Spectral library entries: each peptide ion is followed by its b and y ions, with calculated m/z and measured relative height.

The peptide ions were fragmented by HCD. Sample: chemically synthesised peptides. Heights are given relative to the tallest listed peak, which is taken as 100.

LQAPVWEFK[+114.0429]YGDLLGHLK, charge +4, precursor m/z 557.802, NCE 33
147.113 (18) [y1] 227.642 (3) [y4++]
242.150 (90) [b2] 260.197 (19) [y2]
284.184 (9) [y5++] 313.187 (54) [b3]
340.726 (7) [y6++] 397.256 (15) [y3]
398.240 (2) [y7++] 410.240 (9) [b4]
426.751 (5) [y8++] 454.277 (100) [y4]
468.926 (3) [y11+++] 508.282 (12) [y9++]
509.308 (37) [b5] 567.361 (71) [y5]
629.351 (33) [y10++] 639.340 (22) [y15+++]
663.019 (7) [y16+++] 680.445 (30) [y6]
695.388 (18) [b6] 702.885 (51) [y11++]
767.407 (22) [y12++] 795.472 (20) [y7]
824.430 (20) [b7] 852.494 (81) [y8]
860.446 (39) [y13++] 909.981 (8) [y14++]
958.507 (16) [y15++] 1015.557 (86) [y9]
1257.695 (9) [y10] 1404.763 (5) [y11]
1533.806 (3) [y12]

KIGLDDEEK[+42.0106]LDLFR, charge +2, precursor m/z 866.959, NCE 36
175.119 (23) [y1] 242.186 (9) [b2]
299.208 (4) [b3] 322.187 (10) [y2]
412.292 (4) [b4] 435.271 (70) [y3]
527.319 (7) [b5] 550.298 (17) [y4]
642.346 (3) [b6] 663.382 (21) [y5]
771.388 (2) [b7] 833.488 (27) [y6]
900.431 (3) [b8] 962.531 (25) [y7]
1070.536 (2) [b9] 1091.573 (43) [y8]
1206.600 (43) [y9] 1298.647 (5) [b11]
1321.627 (46) [y10] 1434.711 (10) [y11]
1491.733 (100) [y12] 1604.817 (27) [y13]

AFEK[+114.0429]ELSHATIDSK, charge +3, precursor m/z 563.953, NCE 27
147.113 (7) [y1] 219.113 (32) [b2]
234.145 (78) [y2] 348.155 (4) [b3]
349.172 (8) [y3] 386.203 (7) [y7++]
429.719 (7) [y8++] 460.230 (1) [b7++]
462.256 (4) [y4] 486.261 (5) [y9++]
528.759 (5) [b8++] 550.783 (16) [y10++]
563.304 (17) [y5] 564.278 (91) [b9++]
590.293 (4) [b4] 614.801 (10) [b10++]
634.341 (15) [y6] 671.344 (2) [b11++]
671.852 (57) [y11++] 719.336 (5) [b5]
728.857 (24) [b12++] 736.373 (100) [y12++]
771.400 (5) [y7] 772.373 (2) [b13++]
809.907 (15) [y13++] 832.420 (3) [b6]
858.432 (8) [y8] 919.452 (2) [b7]
971.516 (5) [y9] 1100.558 (5) [y10]
1127.548 (1) [b9] 1228.596 (1) [b10]

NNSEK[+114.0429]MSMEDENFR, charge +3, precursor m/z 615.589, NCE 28
175.119 (6) [y1] 229.093 (23) [b2]
316.125 (3) [b3] 322.187 (6) [y2]
436.230 (17) [y3] 445.168 (3) [b4]
470.695 (7) [y7++] 565.273 (26) [y4]
680.300 (70) [y5] 687.306 (5) [b5]
700.800 (15) [y10++] 765.322 (5) [y11++]
808.838 (19) [y12++] 809.342 (100) [y6]
818.346 (3) [b6] 865.859 (4) [y13++]
905.378 (9) [b7] 940.383 (35) [y7]
1027.415 (55) [y8] 1158.455 (23) [y9]

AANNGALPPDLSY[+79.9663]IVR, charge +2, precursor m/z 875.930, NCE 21
499.226 (5) [b6] 570.278 (3) [y9++]
612.310 (31) [b7] 804.893 (2) [y14++]
830.417 (1) [y6] 1042.497 (3) [y8]
1139.550 (100) [y9] 1252.634 (9) [y10]
1323.671 (1) [y11] 1380.692 (2) [y12]

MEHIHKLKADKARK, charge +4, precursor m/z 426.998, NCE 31
147.113 (4) [y1] 187.629 (3) [y3++]
251.677 (16) [y4++] 261.090 (10) [b2]
303.214 (5) [y2] 309.190 (3) [y5++]
324.650 (6) [b5++] 344.709 (9) [y6++]
353.233 (5) [y9+++] 374.251 (28) [y3]
388.697 (6) [b6++] 398.149 (13) [b3]
398.919 (14) [y10+++] 408.756 (16) [y7++]
436.614 (14) [y11+++] 444.580 (4) [b11+++]
465.298 (36) [y8++] 482.300 (100) [y12+++]
502.346 (27) [y4] 511.233 (5) [b4]
525.314 (92) [y13+++] 529.346 (28) [y9++]
597.875 (51) [y10++] 602.319 (5) [b10++]
617.373 (11) [y5] 648.292 (4) [b5]
654.417 (29) [y11++] 688.410 (28) [y6]
816.505 (11) [y7] 929.589 (8) [y8]

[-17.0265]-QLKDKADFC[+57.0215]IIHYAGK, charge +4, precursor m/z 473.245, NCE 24
147.113 (11) [y1] 204.134 (20) [y2]
275.171 (40) [y3] 288.150 (56) [y5++]
334.192 (37) [b6++] 391.706 (64) [b7++]
432.213 (16) [y11+++] 438.235 (100) [y4]
439.229 (26) [b11+++] 468.245 (23) [b4]
474.911 (20) [y12+++] 481.250 (55) [y8++]
484.915 (70) [b12+++] 513.254 (39) [y13+++]
539.269 (20) [b13+++] 545.255 (39) [b9++]
554.784 (86) [y9++] 555.952 (17) [y14+++]
562.948 (31) [b14+++] 575.294 (85) [y5]
581.956 (65) [b15+++] 596.340 (31) [b5]
601.797 (72) [b10++] 612.298 (57) [y10++]
647.816 (23) [y11++] 658.339 (27) [b11++]
688.378 (19) [y6] 726.869 (50) [b12++]
801.462 (16) [y7]

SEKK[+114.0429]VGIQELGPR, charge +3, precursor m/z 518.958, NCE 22
175.119 (3) [y1] 217.082 (31) [b2]
221.642 (3) [y4++] 272.172 (13) [y2]
286.164 (2) [y5++] 294.161 (2) [b4++]
329.193 (95) [y3] 343.695 (21) [b5++]
345.177 (2) [b3] 350.193 (43) [y6++]
372.206 (9) [b6++] 406.735 (12) [y7++]
428.748 (63) [b7++] 435.246 (11) [y8++]
442.277 (70) [y4] 484.780 (9) [y9++]
492.777 (75) [b8++] 557.299 (69) [b9++]
571.320 (100) [y5] 587.315 (6) [b4]
605.849 (15) [y10++] 613.841 (50) [b10++]
642.351 (7) [b11++] 669.896 (35) [y11++]
686.383 (24) [b5] 699.378 (77) [y6]
734.418 (2) [y12++] 743.405 (13) [b6]
812.462 (5) [y7] 856.489 (25) [b7]
869.484 (19) [y8] 984.547 (2) [b8]
1113.590 (1) [b9]

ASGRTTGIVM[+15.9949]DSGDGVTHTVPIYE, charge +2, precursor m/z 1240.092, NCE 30
311.124 (48) [y2] 372.199 (4) [b4]
521.261 (100) [y4] 620.329 (15) [y5]
744.400 (11) [b8] 843.468 (11) [b9]
858.436 (9) [y7] 879.907 (22) [b18++]
930.431 (65) [b19++] 959.483 (7) [y8]
979.965 (59) [b20++] 990.504 (4) [b10]
1085.034 (15) [b22++] 1105.531 (22) [b11]
1115.573 (9) [y10] 1166.566 (7) [b23++]
1364.611 (24) [b14] 1374.654 (4) [y13]
1520.701 (11) [b16] 1958.924 (7) [b20]